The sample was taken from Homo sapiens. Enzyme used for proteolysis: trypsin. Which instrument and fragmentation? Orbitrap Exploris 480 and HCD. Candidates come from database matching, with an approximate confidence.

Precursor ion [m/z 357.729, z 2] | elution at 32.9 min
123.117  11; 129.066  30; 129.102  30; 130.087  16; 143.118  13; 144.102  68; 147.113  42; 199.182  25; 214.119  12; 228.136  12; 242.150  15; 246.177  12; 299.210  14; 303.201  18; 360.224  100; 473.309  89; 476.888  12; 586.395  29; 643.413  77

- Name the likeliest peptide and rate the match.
  AGLIGGVK (prob. 99%)

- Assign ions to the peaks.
  y1 at 147.11 | y2 at 246.18 | y3 at 303.20 | y4 at 360.22 | y5 at 473.31 | y6 at 586.40 | y7 at 643.41 | b2 at 129.07 | b3 at 242.15 | y1-H2O at 129.10 | y1-NH3 at 130.09 | internal GGV at 214.12 | internal IGG at 228.14

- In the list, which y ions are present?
  y1, y2, y3, y4, y5, y6 and y7.